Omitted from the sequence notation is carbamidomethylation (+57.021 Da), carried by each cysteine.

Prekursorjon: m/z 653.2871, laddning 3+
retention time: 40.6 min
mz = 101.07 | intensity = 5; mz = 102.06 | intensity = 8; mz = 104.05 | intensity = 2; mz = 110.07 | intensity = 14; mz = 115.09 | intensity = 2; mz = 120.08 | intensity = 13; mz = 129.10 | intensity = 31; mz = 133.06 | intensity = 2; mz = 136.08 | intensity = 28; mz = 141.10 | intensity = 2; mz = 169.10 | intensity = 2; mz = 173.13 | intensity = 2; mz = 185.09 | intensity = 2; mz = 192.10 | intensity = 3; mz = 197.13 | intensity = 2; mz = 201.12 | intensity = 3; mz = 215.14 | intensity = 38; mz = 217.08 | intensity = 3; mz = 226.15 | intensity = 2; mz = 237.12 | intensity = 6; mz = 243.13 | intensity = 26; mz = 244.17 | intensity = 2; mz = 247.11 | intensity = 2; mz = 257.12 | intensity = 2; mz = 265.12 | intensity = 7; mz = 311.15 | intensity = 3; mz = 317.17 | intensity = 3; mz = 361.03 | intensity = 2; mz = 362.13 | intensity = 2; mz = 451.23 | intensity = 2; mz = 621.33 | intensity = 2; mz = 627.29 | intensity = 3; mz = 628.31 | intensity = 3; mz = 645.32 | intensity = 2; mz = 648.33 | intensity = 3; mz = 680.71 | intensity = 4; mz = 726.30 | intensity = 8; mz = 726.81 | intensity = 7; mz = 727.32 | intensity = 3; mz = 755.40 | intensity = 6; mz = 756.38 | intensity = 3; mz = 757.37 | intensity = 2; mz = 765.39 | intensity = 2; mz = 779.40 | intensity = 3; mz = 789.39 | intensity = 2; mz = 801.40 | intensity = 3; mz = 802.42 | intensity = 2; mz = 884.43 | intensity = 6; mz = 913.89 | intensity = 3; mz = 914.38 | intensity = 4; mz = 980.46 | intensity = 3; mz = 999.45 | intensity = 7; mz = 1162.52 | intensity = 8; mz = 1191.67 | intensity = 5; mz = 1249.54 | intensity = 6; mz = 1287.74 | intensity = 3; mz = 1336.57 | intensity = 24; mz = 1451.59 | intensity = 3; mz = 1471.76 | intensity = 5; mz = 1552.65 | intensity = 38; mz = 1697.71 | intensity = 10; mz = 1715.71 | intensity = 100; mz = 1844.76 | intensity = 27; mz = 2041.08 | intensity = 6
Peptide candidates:
- LEYTDSSYDEKRYTMG (confidence 0.99)
PTMs: none
Calculated monoisotopic mass: 1956.8411 Da
Precursor mass error: -0.8 ppm
Backbone bonds with an ion: 11 of 15
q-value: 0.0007
Protein: Glutathione S-transferase Mu 1 (Gstm1, P10649)
Residues: 21-36
Organism: Mus musculus
Neutral mass: 1956.839 Da
Assignments: 627.29 y5; 755.40 y6; 884.43 y7; 999.45 y8; 1162.52 y9; 1249.54 y10; 1336.57 y11; 1451.59 y12; 726.30 y12^2; 1552.65 y13; 1715.71 y14; 1844.76 y15; 243.13 b2; 1697.71 y14-H2O; 913.89 y15-H2O^2; 914.38 y15-NH3^2; 215.14 a2; 217.08 int. TD; 237.12 int. YT-CO; 247.11 int. YT-H2O; 265.12 int. YT; 102.06 E immonium; 104.05 M immonium; 136.08 Y immonium

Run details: The biological source of the sample is Mus musculus. Conditions of this sample: extract: 80% acetonitrile supernatant, HLB solid phase extraction, reduced and alkylated peptides. These peptides were analyzed without prior protease digestion. For these measurements the instrument was Q Exactive.